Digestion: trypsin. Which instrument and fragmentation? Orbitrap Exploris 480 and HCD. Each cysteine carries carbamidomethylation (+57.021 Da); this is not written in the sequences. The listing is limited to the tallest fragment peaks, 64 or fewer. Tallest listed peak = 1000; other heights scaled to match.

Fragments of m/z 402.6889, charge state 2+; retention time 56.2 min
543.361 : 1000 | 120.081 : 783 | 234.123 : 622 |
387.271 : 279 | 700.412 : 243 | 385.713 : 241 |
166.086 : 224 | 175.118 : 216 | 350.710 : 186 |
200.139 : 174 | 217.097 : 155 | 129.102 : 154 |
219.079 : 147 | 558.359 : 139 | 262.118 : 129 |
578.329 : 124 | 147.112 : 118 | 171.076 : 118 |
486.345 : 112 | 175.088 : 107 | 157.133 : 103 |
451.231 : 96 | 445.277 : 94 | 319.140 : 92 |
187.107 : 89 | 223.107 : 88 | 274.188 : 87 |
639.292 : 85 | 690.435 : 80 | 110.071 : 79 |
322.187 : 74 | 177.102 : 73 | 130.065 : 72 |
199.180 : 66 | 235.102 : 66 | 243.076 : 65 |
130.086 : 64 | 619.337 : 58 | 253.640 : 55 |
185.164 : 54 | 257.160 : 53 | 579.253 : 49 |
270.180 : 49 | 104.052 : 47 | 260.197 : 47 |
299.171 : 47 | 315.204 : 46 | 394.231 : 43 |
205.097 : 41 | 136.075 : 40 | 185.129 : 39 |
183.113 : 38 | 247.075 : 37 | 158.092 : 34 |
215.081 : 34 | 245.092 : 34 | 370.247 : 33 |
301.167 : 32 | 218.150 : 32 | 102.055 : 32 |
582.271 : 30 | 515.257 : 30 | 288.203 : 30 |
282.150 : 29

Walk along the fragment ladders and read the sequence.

Neutral mass 803.363 Da (precursor m/z 402.6889, 2+).

Series: b; read from: N-terminus; start: a proton (1.007):
b2 185.129: +184.122 = a mass that would fit A + L/I
b3 322.187: +137.058 = H
b4 451.231: +129.044 = E
b5 582.271: +131.040 = M
b6 639.292: +57.021 = G
How far from the last b ion to MH+ minus water? 147.07 = F

Reading, N- to C-terminus: (184.122 Da)HEMGF (unresolved stretches are given as masses).

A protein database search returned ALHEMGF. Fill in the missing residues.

Gap 184.122 -> AL (184.121)
Its calculated mass is 803.364 Da, and the precursor gives 803.363.

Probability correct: 0.99
Labelled peaks: Imm-E = 102.06, Imm-M = 104.05, Imm-H = 110.07, Imm-F = 120.08, a2 = 157.13, y1 = 166.09, b2 = 185.13, y2-H2O = 205.10, y2 = 223.11, b3 = 322.19, b4 = 451.23, b5 = 582.27, b6 = 639.29
Probable second peptide in the scan: NFGVIVR (2+, m/z 402.74): y1 = 175.12, b2 = 262.12, y2 = 274.19, b3 = 319.14, y3 = 387.27, y5 = 543.36, y6 = 690.44